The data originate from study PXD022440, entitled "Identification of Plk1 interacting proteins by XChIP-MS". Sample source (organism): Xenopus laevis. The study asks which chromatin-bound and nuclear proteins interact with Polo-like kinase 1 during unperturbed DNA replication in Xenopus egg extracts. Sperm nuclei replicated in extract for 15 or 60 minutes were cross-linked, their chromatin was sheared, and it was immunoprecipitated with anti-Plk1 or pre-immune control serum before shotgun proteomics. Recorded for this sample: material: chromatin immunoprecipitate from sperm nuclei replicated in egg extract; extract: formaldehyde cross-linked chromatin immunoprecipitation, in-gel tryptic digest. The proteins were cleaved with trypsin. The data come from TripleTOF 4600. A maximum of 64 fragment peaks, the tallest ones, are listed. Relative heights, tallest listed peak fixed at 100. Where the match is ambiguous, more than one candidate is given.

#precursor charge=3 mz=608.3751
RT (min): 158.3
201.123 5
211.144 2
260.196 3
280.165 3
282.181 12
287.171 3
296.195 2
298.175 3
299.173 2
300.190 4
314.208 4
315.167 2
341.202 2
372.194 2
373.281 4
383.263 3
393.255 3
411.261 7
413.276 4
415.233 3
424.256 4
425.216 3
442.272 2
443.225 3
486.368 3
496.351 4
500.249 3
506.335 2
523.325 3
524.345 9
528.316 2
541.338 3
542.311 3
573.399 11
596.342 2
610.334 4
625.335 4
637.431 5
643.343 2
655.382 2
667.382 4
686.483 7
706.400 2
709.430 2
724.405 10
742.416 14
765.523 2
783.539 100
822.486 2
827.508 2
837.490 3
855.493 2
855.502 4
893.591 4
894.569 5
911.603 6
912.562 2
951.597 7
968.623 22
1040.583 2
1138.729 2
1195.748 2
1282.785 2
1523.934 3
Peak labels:
| m/z | ion |
|---|---|
| 260.196 | y2 +LK |
| 373.281 | y3 +L |
| 486.368 | y4 +L |
| 573.399 | y5 +S |
| 686.483 | y6 +L |
| 783.539 | y7 +P |
| 911.603 | y8 +Q |
| 968.623 | y9 +G |
| 1138.729 | y11 +GI |
| 1195.748 | y12 +G |
| 1282.785 | y13 +S |
| 1523.934 | y16 +LGA |
| 201.123 | b2 +VT |
| 300.190 | b3 +V |
| 413.276 | b4 +L |
| 541.338 | b6 +GA |
| 742.416 | b9 +SGG |
| 855.493 | b10 +I |
| 1040.583 | b12 +GQ |
| 765.523 | y7-18 |
| 383.263 | y7-18^2+ |
| 893.591 | y8-18 |
| 894.569 | y8-17 |
| 951.597 | y9-17 |
| 282.181 | b3-18 |
| 523.325 | b6-18 |
| 667.382 | b8-18 |
| 724.405 | b9-18 |
| 837.490 | b10-18 |
| 827.508 | a10 |
| 211.144 | int. PL |
| 299.173 | int. IGQ |
| 314.208 | int. TVL |
| 315.167 | int. SGGI |
| 411.261 | int. PLSL |
| 524.345 | int. PLSLL |
| 637.431 | int. PLSLLL |
Peptide: VTVLGASGGIGQPLSLLLK, high, 99%
Theoretical neutral mass: 1822.0928 Da | Intensity explained: 79% | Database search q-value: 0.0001 | From protein: Malate dehydrogenase (mdh2.L, Q6B4U5)